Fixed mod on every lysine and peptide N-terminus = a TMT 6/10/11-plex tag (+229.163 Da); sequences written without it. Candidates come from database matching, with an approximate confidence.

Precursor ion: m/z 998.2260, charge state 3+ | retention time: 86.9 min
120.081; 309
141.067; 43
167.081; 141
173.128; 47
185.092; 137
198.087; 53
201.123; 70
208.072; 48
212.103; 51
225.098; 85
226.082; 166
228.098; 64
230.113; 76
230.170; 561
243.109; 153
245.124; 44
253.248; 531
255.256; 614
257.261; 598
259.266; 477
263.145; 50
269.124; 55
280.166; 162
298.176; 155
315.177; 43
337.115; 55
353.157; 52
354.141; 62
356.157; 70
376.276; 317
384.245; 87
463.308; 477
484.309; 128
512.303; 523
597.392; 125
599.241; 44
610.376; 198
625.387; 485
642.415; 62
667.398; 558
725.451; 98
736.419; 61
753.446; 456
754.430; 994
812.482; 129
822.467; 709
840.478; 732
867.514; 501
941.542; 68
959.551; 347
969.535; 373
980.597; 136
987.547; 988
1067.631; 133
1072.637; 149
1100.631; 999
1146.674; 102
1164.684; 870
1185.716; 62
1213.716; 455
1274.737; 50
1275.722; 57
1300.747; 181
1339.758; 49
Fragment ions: 376.276: y1, 463.308: y2, 610.376: y3, 667.398: y4, 754.430: y5, 867.514: y6, 980.597: y7, 1067.631: y8, 1164.684: y9, 384.245: b2, 512.303: b3, 625.387: b4, 753.446: b5, 840.478: b6, 987.547: b7, 1100.631: b8, 1213.716: b9, 1300.747: b10, 1146.674: y9-H2O, 1274.737: y10-H2O, 1275.722: y10-NH3, 736.419: b5-NH3, 822.467: b6-H2O, 969.535: b7-H2O, 1339.758: b11-H2O, 484.309: a3, 597.392: a4, 725.451: a5, 812.482: a6, 959.551: a7, 1072.637: a8, 1185.716: a9, 167.081: int(PS-H2O), 173.128: int(LS-CO), 185.092: int(PS), 201.123: int(LS), 212.103: int(TQ-H2O), 230.113: int(TQ), 243.109: int(QN), 280.166: int(PSL-H2O), 298.176: int(PSL), 120.081: imm. F, 230.170: intact tag
Ranked matches:
1. PGQLQSFLLSGTQNQPSLLSGFSK: almost certain
Molecular formula: C129[13C]8H220N32[15N]2O40
Monoisotopic mass: 2991.6435 Da
Cleavages seen: 18 of 23
Observed mass: 2991.656 Da
Order not shown by the fragments: P1-G2, G11-Q15

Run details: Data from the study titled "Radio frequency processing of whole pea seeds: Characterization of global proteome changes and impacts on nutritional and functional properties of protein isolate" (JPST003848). organism=Lathyrus oleraceus subsp. oleraceus. Recorded for this sample: material: seed protein isolate. Digestion protease: trypsin. Spectrometer: Q Exactive.